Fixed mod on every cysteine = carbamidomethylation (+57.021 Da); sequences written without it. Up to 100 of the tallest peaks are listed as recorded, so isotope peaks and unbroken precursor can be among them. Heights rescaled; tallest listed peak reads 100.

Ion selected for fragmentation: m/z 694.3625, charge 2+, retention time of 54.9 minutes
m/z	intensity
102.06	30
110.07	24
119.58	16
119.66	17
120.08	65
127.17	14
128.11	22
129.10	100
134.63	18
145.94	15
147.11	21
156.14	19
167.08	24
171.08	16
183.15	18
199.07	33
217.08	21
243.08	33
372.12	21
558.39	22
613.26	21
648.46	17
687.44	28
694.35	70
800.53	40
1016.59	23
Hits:
- (pyro)-QMESELEALKVK	99%
Modifications: cyclisation to pyroglutamate on the N-terminus
Share of listed intensity explained: 43%
Bond coverage: 6 of 11
Organism: Homo sapiens
Measured neutral mass: 1386.710 Da
Residues whose order the peaks leave open: Q1-M2, S4-E5, A8-V11
Fragment matches: 147.11 is y(1), 558.39 is y(5), 687.44 is y(6), 800.53 is y(7), 1016.59 is y(9), 243.08 is b(2), 372.12 is b(3), 129.10 is y(1)-H2O, 102.06 is immonium E

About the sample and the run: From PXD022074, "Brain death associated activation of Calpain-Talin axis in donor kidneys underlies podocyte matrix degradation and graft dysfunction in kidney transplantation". The biological material was derived from Homo sapiens. Biopsies homogenised in RIPA with inhibitors; pools of five per outcome separated by SDS-PAGE, lanes cut into horizontal slices, in-gel reduction, alkylation and trypsin digestion; nano-UHPLC-MS/MS on Q Exactive HF, label-free. Experimental condition: run type: fraction series; material: kidney cortex biopsy, pooled; fraction: gel slice 05. Protease: trypsin. Spectra from Q Exactive HF.